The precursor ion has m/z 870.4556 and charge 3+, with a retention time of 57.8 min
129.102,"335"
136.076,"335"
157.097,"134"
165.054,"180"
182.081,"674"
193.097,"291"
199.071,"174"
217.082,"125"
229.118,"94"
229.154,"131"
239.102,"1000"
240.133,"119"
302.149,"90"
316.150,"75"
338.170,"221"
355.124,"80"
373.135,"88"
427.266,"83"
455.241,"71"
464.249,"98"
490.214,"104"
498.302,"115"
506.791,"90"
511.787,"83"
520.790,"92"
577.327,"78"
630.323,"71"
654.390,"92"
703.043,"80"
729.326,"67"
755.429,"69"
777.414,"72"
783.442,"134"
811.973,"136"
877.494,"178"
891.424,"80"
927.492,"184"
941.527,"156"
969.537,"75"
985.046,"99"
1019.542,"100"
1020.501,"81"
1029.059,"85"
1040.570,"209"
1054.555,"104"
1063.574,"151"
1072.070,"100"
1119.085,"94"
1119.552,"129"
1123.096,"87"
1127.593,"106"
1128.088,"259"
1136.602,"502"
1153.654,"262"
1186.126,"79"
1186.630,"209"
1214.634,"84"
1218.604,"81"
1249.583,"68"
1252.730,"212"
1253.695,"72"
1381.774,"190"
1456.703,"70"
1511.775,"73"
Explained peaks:
- internal-GV-CO, 129.102
- imm Y, 136.076
- internal-GV, 157.097
- y1, 182.081
- internal-SE-H2O, 199.071
- internal-SE, 217.082
- internal-VE, 229.118
- y2, 239.102
- internal-SEV, 316.150
- y3, 338.170
- b4, 427.266
- b10-H2O^2+, 455.241
- b10^2+, 464.249
- b5, 498.302
- b11-H2O^2+, 511.787
- b11^2+, 520.790
- b12^2+, 577.327
- b7, 654.390
- b15^2+, 755.429
- b8, 783.442
- b16^2+, 811.973
- b17^2+, 877.494
- b10, 927.492
- b18^2+, 941.527
- b19^2+, 985.046
- b20-H2O^2+, 1019.542
- b11, 1040.570
- b21-NH3^2+, 1063.574
- b21^2+, 1072.070
- b22-H2O^2+, 1127.593
- b22-NH3^2+, 1128.088
- b22^2+, 1136.602
- b12, 1153.654
- b23^2+, 1186.126
- b23^2+ M+1, 1186.630
- b24^2+, 1214.634
- b13, 1252.730
- b14, 1381.774
- y13, 1456.703
Call: IAKNAGVEGSLIVEKIMQSSSEVGY [high]
Mass error: +1.2 ppm
Source protein: 60 kDa heat shock protein, mitochondrial (HSPD1, P10809)
Position in protein: 479-503
Neutral mass: 2608.345 Da

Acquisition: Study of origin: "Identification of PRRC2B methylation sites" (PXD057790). Organism of origin: Homo sapiens. Anti-HA immunoprecipitation from HEK 293T cells; S-trap digestion with chymotrypsin, reduction and alkylation, Oasis HLB cleanup; nanoAcquity nanoLC on Q Exactive Plus, DDA Top10; Proteome Discoverer search for arginine methylation. The digesting enzyme was chymotrypsin. Fragmentation was carried out by HCD.